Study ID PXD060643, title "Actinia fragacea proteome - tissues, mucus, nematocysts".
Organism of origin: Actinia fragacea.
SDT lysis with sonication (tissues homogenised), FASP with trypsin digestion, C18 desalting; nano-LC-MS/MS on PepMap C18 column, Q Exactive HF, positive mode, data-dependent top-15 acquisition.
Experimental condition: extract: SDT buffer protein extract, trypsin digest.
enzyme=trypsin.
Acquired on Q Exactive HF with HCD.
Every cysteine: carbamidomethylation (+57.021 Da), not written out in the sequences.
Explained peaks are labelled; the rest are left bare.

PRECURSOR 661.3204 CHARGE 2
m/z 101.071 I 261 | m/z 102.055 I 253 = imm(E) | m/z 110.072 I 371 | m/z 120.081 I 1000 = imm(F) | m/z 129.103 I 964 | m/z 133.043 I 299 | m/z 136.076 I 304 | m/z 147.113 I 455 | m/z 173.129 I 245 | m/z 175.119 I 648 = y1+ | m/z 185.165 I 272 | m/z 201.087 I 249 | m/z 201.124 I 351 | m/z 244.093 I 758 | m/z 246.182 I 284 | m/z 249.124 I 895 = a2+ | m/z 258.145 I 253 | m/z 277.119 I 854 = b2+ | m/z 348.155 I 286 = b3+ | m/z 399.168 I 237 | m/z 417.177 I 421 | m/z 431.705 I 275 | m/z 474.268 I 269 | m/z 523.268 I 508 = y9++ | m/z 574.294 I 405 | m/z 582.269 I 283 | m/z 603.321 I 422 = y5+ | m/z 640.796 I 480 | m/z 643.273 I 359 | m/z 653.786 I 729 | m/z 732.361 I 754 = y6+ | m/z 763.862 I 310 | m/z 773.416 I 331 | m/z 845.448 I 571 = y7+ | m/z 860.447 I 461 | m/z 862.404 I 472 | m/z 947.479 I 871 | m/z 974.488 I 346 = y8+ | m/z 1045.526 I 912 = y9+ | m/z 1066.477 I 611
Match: FEAEIEANKDR
Estimated confidence: very strong
Elemental formula: C56H88N16O21
Theoretical neutral mass: 1320.6310 Da
Matched intensity: 39%
Bonds covered: 6 of 10
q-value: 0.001
Protein: Spectrin alpha chain, non-erythrocytic 1-like (LOC116308157, A0A6P8J9G7)
Protein positions: 1541-1551
Measured neutral mass: 1320.626 Da
Peptide ends: one end was not made by the enzyme